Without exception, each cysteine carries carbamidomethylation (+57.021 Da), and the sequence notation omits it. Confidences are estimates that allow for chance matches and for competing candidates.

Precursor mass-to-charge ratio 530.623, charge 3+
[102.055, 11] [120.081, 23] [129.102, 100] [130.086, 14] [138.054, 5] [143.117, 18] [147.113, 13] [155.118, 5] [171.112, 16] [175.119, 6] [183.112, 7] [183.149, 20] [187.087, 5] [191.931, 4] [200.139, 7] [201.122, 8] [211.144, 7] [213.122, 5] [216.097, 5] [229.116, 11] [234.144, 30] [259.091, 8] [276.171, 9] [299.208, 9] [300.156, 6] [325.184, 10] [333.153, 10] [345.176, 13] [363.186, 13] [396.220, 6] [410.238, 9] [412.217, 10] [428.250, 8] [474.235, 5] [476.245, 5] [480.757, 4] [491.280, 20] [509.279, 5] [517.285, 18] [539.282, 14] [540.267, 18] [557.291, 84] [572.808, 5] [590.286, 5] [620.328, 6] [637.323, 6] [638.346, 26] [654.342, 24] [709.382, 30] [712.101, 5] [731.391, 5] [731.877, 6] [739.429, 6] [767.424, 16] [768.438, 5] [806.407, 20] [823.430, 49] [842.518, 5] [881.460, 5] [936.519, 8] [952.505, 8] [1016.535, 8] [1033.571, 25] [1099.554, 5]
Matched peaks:
129.102	y1-H2O
557.291	b5
823.430	y7
234.144	y2
709.382	y6
638.346	y5
1033.571	y9
654.342	b6
120.081	immonium F
806.407	y7-NH3
491.280	y4
183.149	internal PL-CO
540.267	b5-NH3
517.285	y9 2+
143.117	internal AV-CO
171.112	internal AV
767.424	b7
539.282	b5-H2O
130.086	y1-NH3
345.176	y3-H2O
363.186	y3
147.113	y1
229.116	internal VE
102.055	immonium E
412.217	y7 2+
333.153	internal NAF
325.184	internal PLN
410.238	b4-H2O
276.171	internal FK
299.208	b3
259.091	internal EE
952.505	b9
428.250	b4
1016.535	y9-NH3
201.122	internal VE-CO
936.519	y8
200.139	b2
183.112	b2-NH3
211.144	internal PL
637.323	b6-NH3
300.156	internal AVE
739.429	a7
396.220	internal PLNA
572.808	y10-H2O 2+
881.460	b8
731.391	y13 2+
Suggested sequence: KAVEEPLNAFKESK
Est. probability: 0.99
Chemical formula: C71H116N18O23; Cleavages seen: 13 of 13; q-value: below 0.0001; Source protein: Leukocyte surface antigen CD47 (Cd47, A0A2R8W6P0); Protein positions: 323-336; Protein's organism: Mus musculus; Observed mass: 1588.847 Da; Stretches of unproven order: none

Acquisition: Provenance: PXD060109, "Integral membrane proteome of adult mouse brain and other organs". The biological source of the sample is Mus musculus. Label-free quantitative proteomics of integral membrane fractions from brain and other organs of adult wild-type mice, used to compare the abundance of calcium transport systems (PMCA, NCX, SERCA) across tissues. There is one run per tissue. Sample details: genotype: wild type; material: forebrain; extract: integral membrane fraction (carbonate-extracted); time: adult. Digestion of the proteins employed trypsin.